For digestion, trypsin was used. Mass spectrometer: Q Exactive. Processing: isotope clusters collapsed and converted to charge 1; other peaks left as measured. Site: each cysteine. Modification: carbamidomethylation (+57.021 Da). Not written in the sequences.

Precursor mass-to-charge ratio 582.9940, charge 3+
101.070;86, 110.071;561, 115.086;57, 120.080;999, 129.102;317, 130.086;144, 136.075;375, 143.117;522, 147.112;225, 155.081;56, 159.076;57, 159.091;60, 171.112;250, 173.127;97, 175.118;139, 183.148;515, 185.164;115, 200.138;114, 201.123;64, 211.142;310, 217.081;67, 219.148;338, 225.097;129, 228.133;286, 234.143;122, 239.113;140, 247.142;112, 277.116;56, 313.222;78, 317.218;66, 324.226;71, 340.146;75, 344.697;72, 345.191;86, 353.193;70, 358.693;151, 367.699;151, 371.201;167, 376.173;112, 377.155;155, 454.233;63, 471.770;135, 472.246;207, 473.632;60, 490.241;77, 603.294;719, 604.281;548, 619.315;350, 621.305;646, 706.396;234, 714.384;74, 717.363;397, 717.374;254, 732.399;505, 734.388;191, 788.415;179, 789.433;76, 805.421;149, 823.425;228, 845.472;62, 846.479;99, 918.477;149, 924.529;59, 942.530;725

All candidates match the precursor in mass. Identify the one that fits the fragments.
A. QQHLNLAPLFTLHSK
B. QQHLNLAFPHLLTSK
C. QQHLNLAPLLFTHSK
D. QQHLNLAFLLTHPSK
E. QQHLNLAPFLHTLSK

C; QQHLNLAPLLFTHSK. b and y ions matched: 11 for A, 8 for B, 13 for C, 8 for D and 9 for E.

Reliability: firm, 99%
Peak labels: 101.07 -> a1, 110.07 -> imm H, 120.08 -> imm F, 129.10 -> y1-H2O, 130.09 -> y1-NH3, 147.11 -> y1, 183.15 -> internal PL-CO, 200.14 -> internal LN-CO, 211.14 -> internal PL, 225.10 -> internal HS, 228.13 -> internal LN, 234.14 -> y2, 239.11 -> b2-H2O, 324.23 -> internal PLL, 353.19 -> y3-H2O, 358.69 -> b6-H2O^2, 367.70 -> b6^2, 371.20 -> y3, 376.17 -> b3-H2O, 377.16 -> b3-NH3, 454.23 -> y4-H2O, 471.77 -> y8^2, 472.25 -> y4, 490.24 -> b4-NH3, 603.29 -> b5-H2O, 604.28 -> b5-NH3, 619.32 -> y5, 621.31 -> b5, 706.40 -> a6, 714.38 -> y6-H2O, 717.36 -> b6-NH3, 732.40 -> y6, 734.39 -> b6, 805.42 -> b7, 845.47 -> y7, 924.53 -> y8-H2O, 942.53 -> y8